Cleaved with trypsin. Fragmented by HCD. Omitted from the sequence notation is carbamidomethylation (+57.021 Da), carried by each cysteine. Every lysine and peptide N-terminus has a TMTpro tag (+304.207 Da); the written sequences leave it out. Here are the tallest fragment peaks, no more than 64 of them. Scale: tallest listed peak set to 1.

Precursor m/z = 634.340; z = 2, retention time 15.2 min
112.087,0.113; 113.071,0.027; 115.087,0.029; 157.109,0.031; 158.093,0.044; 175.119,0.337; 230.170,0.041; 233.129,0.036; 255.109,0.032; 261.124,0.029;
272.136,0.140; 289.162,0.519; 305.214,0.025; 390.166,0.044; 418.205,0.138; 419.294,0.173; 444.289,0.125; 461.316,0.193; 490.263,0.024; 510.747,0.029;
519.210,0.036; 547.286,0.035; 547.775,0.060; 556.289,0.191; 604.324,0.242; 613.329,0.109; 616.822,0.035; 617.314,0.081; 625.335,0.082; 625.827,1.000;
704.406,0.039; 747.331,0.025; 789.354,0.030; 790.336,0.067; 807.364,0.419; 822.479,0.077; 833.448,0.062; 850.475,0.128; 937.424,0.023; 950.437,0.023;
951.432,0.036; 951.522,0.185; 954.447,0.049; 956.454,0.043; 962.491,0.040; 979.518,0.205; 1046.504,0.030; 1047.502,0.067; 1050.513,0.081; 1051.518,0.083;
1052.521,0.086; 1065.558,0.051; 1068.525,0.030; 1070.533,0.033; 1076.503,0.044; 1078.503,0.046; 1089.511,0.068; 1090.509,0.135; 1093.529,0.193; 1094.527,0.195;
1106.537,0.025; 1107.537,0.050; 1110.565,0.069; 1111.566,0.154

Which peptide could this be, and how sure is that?
1. RPYEENR (fairly confident, 90%)

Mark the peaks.
immonium R-NH3 = 112.087 | y1-H2O = 157.109 | y1-NH3 = 158.093 | y1 = 175.119 | int PY-CO = 233.129 | int PY = 261.124 | y2-NH3 = 272.136 | y2 = 289.162 | cleaved tag = 305.214 | int PYE = 390.166 | y3 = 418.205 | b1 = 461.316 | b5++ = 490.263 | int PYEE = 519.210 | b6++ = 547.286 | precursor-H2O++ = 625.335 | precursor-NH3++ = 625.827 | b3-NH3 = 704.406 | y6-H2O = 789.354 | y6-NH3 = 790.336 | y6 = 807.364 | a4 = 822.479 | b4-NH3 = 833.448 | b4 = 850.475 | a5 = 951.522 | b5-NH3 = 962.491 | b5 = 979.518

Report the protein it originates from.
Heterogeneous nuclear ribonucleoprotein U-like protein 1 (HNRNPUL1, Q9BUJ2, Homo sapiens), residues 173 to 179.